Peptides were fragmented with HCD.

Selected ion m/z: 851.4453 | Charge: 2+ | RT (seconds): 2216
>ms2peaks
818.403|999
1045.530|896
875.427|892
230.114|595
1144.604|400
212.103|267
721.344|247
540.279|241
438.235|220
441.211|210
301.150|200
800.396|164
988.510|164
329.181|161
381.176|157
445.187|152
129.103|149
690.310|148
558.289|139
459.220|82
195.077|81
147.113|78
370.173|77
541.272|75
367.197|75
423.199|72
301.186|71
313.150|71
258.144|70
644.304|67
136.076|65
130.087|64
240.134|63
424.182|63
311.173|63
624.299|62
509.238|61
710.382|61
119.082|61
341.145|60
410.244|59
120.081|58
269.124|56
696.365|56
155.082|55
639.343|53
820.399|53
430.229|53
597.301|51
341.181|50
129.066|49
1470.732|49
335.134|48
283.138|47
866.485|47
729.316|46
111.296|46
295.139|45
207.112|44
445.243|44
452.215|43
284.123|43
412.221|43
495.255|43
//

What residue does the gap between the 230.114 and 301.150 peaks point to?
Peak-to-peak difference 71.036; matches alanine (A), residue mass 71.037.

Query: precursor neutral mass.
Applying (m/z − 1.00728) × 2 yields 1700.876 Da.

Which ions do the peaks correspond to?
147.113	y1
367.197	y3
438.235	y4
624.299	y6
818.403	y8
875.427	y9
988.510	y10
1045.530	y11
1144.604	y12
230.114	b2
301.150	b3
459.220	b5
558.289	b6
129.103	y1-H2O
130.087	y1-NH3
800.396	y8-H2O
212.103	b2-H2O
283.138	b3-H2O
284.123	b3-NH3
370.173	b4-H2O
441.211	b5-H2O
540.279	b6-H2O
639.343	b7-H2O
696.365	b8-H2O
129.066	AG internal
155.082	GP internal
240.134	SAV-H2O internal
258.144	SAV internal
329.181	ASAV internal
381.176	PPGE internal
452.215	PPGEA internal
509.238	PPGEAG internal
136.076	imm. Y

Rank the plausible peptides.
TQASAVVGLGPPGEAGYK
Probability correct: 99%

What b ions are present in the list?
b2, b3, b5 and b6.